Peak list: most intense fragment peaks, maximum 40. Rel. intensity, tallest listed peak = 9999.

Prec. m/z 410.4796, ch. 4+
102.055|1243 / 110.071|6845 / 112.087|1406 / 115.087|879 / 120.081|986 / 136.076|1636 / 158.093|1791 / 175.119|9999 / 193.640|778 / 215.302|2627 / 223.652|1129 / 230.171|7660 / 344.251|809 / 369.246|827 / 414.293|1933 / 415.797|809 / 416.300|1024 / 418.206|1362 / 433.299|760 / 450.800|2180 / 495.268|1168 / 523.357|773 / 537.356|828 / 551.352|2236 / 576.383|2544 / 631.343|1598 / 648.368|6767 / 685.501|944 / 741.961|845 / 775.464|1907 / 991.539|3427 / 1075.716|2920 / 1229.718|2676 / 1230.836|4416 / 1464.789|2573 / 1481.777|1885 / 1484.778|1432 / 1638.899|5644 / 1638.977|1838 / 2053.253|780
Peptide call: (tmt)-RFDSEK(tmt)AGDR
Reliability: 99%
Modified residues: a TMT 6/10/11-plex tag on the N-terminus and a TMT 6/10/11-plex tag on K6
Precursor mass error: +0.1 ppm
Intensity explained: 50%
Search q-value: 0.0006
Organism: Homo sapiens
Neutral mass: 1637.889 Da
Fragment ions: 102.055 = imm. E | 112.087 = imm. R-NH3 | 120.081 = imm. F | 158.093 = y1-NH3 | 175.119 = y1 | 193.640 = b1++ | 230.171 = intact tag | 418.206 = y4 | 631.343 = b3-NH3 | 648.368 = b3 | 775.464 = y5 | 991.539 = y7 | 1464.789 = b9 | 1638.899 = prec

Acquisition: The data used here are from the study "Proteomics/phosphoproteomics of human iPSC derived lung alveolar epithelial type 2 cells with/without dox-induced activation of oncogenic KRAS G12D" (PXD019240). organism=Homo sapiens. Experimental condition: strain: iPSC line with NKX2-1 GFP and SFTPC tdTomato reporters; material: iPSC-derived alveolar epithelial type 2 cells; genotype: doxycycline-inducible KRAS G12D in AAVS1; extract: whole proteome; tmt mix: doxycycline vs vehicle. Digestion: trypsin. MS used: Q Exactive HF-X. Processing: isotope clusters collapsed and converted to charge 1; other peaks left as measured.